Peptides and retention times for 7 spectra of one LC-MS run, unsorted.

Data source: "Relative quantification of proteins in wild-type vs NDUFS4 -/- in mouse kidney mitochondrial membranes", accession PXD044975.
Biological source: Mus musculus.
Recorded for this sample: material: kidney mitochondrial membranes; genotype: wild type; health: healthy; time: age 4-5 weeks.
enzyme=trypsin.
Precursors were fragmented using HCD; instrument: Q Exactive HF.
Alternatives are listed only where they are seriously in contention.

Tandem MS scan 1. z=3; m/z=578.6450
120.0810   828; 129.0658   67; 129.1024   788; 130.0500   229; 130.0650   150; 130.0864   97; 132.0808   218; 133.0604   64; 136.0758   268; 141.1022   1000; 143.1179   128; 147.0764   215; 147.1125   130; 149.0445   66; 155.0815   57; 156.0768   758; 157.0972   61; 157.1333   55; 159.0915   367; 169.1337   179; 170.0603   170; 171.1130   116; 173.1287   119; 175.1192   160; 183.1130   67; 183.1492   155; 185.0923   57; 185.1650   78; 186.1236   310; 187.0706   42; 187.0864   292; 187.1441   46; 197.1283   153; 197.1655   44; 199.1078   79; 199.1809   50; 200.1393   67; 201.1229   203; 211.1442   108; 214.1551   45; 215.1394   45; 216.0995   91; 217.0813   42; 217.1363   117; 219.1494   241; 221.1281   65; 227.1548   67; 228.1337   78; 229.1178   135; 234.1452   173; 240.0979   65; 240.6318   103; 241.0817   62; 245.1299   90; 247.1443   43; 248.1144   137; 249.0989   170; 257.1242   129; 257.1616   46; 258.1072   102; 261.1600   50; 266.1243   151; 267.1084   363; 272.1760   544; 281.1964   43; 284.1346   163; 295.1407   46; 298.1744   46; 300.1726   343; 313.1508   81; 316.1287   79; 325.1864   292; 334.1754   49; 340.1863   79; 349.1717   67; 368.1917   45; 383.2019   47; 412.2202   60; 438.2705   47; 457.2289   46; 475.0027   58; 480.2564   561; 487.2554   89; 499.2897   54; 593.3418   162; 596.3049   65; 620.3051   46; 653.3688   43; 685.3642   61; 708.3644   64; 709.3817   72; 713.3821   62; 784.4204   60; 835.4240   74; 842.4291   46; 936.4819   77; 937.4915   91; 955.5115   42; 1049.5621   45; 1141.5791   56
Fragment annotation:
ion	m/z
y1	156.0768
immonium W	159.0915
int EAG-H2O	240.0979
y4 2+	240.6318
int AGK	257.1616
int EAG	258.1072
y2-H2O	266.1243
y2-NH3	267.1084
a2	272.1760
y2	284.1346
b2	300.1726
int PVQ	325.1864
b6-H2O 2+	334.1754
y3	383.2019
int LPVQ	438.2705
int LDLD	457.2289
y4	480.2564
y5	593.3418
y12 2+	653.3688
b6	685.3642
y6	708.3644
y13-NH3 2+	709.3817
y8	936.4819
y8 isotope	937.4915
y9	1049.5621
b10	1141.5791
Match: LWEAGKLDLDLPVQH [0.98]
Eluted at 49.2 min

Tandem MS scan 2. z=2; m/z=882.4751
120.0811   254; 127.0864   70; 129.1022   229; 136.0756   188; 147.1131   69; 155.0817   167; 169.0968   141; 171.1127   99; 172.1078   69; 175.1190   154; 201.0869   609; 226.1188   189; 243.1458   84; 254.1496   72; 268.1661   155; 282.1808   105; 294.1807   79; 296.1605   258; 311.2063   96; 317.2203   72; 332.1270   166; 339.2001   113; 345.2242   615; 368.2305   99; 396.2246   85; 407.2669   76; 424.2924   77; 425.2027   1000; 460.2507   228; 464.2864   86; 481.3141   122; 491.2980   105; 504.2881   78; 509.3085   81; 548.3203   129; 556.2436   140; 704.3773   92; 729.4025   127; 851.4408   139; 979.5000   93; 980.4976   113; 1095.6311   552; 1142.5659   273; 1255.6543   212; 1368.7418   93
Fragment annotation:
ion	m/z
immonium F	120.0811
immonium Y	136.0756
b2	171.1127
y1	175.1190
int GPA	226.1188
int LGP	268.1661
int PAL	282.1808
int LGPA	339.2001
y3	345.2242
a5	368.2305
b5	396.2246
y4	460.2507
a6	481.3141
b6-H2O	491.2980
b6	509.3085
y6	704.3773
y7	851.4408
y8	979.5000
y8 isotope	980.4976
y9	1142.5659
y10	1255.6543
y11	1368.7418
Match: GLGPALLYQFLMN(deam)GIR [0.99]
Eluted at 72.7 min

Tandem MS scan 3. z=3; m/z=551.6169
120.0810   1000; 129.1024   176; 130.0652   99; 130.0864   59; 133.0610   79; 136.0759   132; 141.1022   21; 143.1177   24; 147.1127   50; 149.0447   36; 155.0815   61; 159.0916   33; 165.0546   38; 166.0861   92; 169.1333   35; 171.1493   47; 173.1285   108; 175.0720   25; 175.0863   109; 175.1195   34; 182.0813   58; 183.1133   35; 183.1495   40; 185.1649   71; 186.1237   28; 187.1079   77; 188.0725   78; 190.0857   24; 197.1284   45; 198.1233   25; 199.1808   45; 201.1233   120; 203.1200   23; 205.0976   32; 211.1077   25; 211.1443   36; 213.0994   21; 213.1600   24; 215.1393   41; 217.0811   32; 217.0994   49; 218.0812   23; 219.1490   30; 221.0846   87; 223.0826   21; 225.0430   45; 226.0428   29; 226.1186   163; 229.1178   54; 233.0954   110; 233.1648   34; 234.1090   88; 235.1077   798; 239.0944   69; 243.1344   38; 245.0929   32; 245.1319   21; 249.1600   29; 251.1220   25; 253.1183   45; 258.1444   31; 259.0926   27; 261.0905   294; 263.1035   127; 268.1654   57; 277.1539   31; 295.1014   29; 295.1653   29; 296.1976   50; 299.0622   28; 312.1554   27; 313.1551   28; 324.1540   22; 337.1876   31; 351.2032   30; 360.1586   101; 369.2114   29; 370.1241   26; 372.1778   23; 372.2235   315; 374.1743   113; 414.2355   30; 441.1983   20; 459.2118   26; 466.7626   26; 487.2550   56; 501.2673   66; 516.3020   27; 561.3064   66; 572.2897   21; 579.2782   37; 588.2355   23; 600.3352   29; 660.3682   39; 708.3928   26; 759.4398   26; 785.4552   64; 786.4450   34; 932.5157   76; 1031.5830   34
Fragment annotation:
ion	m/z
immonium F	120.0810
y1-H2O	129.1024
y1-NH3	130.0864
y1	147.1127
a2	235.1077
b2-H2O	245.0929
y2-NH3	258.1444
b2	263.1035
int MEV	360.1586
y3	372.2235
int GKLD	414.2355
y8 2+	466.7626
y4	487.2550
y9 2+	516.3020
y5	600.3352
y7	785.4552
y8	932.5157
y9	1031.5830
Match: DFMEVVFGKLDPQK [0.99]
Eluted at 60.7 min

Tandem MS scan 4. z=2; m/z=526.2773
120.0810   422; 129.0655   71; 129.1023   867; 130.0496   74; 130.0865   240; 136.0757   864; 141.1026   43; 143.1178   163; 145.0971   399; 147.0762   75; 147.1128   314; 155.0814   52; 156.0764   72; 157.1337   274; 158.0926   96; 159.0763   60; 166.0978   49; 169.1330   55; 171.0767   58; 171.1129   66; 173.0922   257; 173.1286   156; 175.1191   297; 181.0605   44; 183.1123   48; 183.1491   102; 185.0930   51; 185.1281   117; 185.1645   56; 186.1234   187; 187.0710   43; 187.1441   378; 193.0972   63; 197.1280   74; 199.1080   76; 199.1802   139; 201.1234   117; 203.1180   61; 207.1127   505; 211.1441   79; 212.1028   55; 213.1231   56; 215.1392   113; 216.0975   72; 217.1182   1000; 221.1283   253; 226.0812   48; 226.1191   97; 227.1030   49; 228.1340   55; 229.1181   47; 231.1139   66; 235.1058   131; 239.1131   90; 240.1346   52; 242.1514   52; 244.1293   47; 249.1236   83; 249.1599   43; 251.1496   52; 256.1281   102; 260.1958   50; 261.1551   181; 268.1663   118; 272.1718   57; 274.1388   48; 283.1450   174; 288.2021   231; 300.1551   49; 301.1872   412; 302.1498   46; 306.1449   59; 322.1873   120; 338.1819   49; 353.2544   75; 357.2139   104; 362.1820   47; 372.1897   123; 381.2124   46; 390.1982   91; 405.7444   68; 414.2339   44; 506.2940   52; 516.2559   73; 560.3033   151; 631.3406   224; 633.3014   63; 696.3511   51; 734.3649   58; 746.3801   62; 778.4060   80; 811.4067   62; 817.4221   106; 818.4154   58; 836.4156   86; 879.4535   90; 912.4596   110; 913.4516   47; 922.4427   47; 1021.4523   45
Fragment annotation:
ion	m/z
immonium F	120.0810
y1-H2O	129.1023
y1-NH3	130.0865
a2	145.0971
y1	147.1128
b2-H2O	155.0814
b2	173.0922
int AGI	242.1514
y2-NH3	244.1293
b3-H2O	256.1281
y2	261.1551
b3	274.1388
int GIE	300.1551
y3-H2O	372.1897
y3	390.1982
y5	560.3033
y6	631.3406
y7	778.4060
y8	879.4535
Match: TATFAGIENK [0.90]
Eluted at 24.6 min

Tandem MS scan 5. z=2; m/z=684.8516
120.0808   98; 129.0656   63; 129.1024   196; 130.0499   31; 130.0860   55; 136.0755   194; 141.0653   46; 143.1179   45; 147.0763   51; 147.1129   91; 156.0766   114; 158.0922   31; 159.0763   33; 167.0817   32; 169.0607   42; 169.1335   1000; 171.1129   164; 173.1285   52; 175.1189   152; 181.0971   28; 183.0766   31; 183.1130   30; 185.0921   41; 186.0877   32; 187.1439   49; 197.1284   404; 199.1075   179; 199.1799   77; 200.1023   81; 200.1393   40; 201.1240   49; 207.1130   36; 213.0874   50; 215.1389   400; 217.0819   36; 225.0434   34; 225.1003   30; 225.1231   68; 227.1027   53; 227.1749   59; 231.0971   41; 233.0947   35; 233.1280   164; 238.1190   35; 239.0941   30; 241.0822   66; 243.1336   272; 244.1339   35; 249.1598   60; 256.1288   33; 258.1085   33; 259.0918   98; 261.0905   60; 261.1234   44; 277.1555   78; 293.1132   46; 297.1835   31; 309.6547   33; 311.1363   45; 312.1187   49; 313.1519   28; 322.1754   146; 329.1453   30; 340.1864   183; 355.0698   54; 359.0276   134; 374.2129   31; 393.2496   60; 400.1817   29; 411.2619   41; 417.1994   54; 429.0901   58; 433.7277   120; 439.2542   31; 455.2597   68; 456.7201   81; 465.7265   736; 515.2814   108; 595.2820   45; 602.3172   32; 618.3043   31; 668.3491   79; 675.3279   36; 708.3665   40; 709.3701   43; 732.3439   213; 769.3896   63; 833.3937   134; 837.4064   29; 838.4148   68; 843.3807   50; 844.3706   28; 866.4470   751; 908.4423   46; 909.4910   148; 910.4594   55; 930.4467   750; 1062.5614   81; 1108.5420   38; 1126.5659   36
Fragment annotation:
ion	m/z
y1-NH3	158.0922
y1	175.1189
int AGA	200.1023
a2	215.1389
b2-H2O	225.1231
int PTG-H2O	238.1190
b2	243.1336
int PTG	256.1288
int PTGG	313.1519
b3-H2O	322.1754
b3	340.1864
y4	374.2129
a4	411.2619
y9 2+	417.1994
y10-CH4SO 2+	433.7277
b4	439.2542
y10-H2O 2+	456.7201
y10 2+	465.7265
y6	618.3043
y8-CH4SO	668.3491
y7	675.3279
y8	732.3439
y9-CH4SO	769.3896
y9	833.3937
y10-CH4SO	866.4470
y10	930.4467
y12-CH4SO	1062.5614
y12	1126.5659
Match: ELPVPTGGPM(ox)AGAR [0.99]
Eluted at 29.1 min

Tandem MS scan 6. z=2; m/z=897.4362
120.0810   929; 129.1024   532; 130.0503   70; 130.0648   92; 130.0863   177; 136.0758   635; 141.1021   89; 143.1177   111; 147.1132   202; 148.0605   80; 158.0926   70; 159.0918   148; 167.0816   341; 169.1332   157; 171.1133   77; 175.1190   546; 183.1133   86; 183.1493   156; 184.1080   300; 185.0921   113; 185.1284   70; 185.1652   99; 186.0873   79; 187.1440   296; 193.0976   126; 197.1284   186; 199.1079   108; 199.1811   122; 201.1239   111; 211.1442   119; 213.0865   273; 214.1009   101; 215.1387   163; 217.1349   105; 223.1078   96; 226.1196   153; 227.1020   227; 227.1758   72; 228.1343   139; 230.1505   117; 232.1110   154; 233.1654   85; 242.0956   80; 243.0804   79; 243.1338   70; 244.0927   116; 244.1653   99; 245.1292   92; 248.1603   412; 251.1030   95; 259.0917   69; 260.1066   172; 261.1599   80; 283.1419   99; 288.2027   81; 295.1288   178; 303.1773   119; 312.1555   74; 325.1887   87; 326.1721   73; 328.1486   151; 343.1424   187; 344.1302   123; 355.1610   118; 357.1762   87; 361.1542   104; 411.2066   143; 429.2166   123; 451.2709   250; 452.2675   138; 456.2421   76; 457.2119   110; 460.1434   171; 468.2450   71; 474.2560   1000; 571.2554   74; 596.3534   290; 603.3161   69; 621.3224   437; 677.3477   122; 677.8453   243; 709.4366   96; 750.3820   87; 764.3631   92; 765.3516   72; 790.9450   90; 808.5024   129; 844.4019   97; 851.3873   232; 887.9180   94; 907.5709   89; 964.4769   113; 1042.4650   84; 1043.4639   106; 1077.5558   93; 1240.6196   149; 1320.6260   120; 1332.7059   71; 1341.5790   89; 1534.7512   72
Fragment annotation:
ion	m/z
immonium F	120.0810
y1-H2O	129.1024
y1-NH3	130.0863
y1	147.1132
y2-H2O	230.1505
a2	232.1110
b2-H2O	242.0956
b2-NH3	243.0804
y2	248.1603
b2	260.1066
int PET	328.1486
b3-H2O	343.1424
b3-NH3	344.1302
int LNE	357.1762
b3	361.1542
y4-H2O	456.2421
b4-NH3	457.2119
y4	474.2560
b5-H2O	571.2554
y5	621.3224
b9-H2O	1042.4650
b9-H2O isotope	1043.4639
b11	1320.6260
y13	1534.7512
Match: QMTIDDLNEIFPETK [0.99]
Eluted at 56.1 min

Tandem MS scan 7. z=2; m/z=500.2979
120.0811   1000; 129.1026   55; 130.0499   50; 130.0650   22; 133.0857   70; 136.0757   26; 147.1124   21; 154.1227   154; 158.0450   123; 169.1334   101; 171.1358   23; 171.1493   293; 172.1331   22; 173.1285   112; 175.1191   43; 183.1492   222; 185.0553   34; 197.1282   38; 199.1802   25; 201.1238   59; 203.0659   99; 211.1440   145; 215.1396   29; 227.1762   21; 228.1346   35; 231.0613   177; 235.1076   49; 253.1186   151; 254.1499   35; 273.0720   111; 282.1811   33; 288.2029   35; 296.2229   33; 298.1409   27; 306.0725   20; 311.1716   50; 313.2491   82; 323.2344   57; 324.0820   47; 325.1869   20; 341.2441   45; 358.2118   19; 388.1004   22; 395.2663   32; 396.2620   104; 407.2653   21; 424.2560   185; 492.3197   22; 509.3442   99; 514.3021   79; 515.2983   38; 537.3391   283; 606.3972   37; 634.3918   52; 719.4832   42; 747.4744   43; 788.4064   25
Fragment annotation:
ion	m/z
immonium F	120.0811
a2	169.1334
int LP-CO	183.1492
b2	197.1282
int LL-CO	199.1802
int LP	211.1440
int LL	227.1762
int GGL	228.1346
y2-H2O	235.1076
y2	253.1186
b3	254.1499
b4	311.1716
int PLF	358.2118
a5	396.2620
b5	424.2560
a6	509.3442
b6	537.3391
a7	606.3972
b7	634.3918
a8	719.4832
b8	747.4744
Match: PVGGLLPLFS [0.99]
Eluted at 65.3 min